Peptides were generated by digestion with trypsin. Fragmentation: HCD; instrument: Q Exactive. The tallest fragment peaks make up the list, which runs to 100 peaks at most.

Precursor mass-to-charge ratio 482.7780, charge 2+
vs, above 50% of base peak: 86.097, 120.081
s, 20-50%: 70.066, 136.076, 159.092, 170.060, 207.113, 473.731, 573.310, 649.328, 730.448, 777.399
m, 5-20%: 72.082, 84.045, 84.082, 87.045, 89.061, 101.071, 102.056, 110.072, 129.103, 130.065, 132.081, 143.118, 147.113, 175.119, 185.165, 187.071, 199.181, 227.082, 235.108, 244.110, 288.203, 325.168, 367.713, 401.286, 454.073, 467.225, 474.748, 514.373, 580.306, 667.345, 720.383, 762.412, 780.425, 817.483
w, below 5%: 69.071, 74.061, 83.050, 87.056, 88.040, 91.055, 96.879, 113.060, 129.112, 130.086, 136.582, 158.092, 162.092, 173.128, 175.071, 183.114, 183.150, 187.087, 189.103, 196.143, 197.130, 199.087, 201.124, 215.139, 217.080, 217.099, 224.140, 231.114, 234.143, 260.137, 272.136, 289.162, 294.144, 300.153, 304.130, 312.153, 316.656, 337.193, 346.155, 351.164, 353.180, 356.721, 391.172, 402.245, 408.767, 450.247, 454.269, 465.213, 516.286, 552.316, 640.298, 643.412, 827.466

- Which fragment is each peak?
  imm(E-H2O) 84.045; imm(L/I) 86.097; imm(E) 102.056; imm(F) 120.081; y1-NH3 158.092; y1 175.119; a2 207.113; b2-H2O 217.099; b2 235.108; y2 288.203; a3 294.144; b3-H2O 304.130; y6-H2O^2 356.721; y3 401.286; y4 514.373; y5 643.412; y6 730.448; y7 817.483

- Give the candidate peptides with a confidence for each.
  1) FSSELLLR: 99%
Likely interfering peptide: WGFGNLNR, 2+, precursor 482.25. Ions: b2 244.110; y2 289.162; y3 402.245; y5 573.310; y6 720.383; y7 777.399